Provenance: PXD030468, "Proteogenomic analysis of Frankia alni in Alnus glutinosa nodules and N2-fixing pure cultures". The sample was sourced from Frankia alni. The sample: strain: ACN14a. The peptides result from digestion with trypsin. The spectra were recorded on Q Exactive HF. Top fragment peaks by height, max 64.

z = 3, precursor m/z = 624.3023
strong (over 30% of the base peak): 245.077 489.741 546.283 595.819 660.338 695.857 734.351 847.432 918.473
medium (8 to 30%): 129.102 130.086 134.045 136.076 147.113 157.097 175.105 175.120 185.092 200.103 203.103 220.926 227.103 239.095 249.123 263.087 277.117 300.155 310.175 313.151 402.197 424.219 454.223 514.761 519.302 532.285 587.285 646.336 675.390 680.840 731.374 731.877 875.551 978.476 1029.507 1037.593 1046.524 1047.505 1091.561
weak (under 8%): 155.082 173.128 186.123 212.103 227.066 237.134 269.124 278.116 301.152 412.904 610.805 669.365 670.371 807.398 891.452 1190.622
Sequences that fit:
1. VHEREQQALVEAAFED, probability 99%
PTMs: none; Calculated mass: 1869.8857 Da; Matched intensity: 52%; Cleavages seen: 10 of 15; Measured neutral mass: 1869.885 Da; Residues whose order the peaks leave open: V1-H2, E3-Q7
What each peak is: y1+ (134.045); y2+ (263.087); b2+ (237.134); b7++ (454.223); b8+ (978.476); b8++ (489.741); b9+ (1091.561); b9++ (546.283); b10+ (1190.622); b10++ (595.819); b11++ (660.338); b12++ (695.857); b13++ (731.374); y2-H2O+ (245.077); int(QA) (200.103); int(FE-CO) (249.123); int(FE) (277.117); int(VEA) (300.155); b13++ 13C (731.877)
Probable second peptide in the scan: TTQALFYNYK (2+, m/z 624.82): y1+ (147.113); b2+ (203.103); y2+ (310.175); b4+ (402.197); y3+ (424.219); y4+ (587.285); y5+ (734.351); y6+ (847.432); y7+ (918.473); y8+ (1046.524)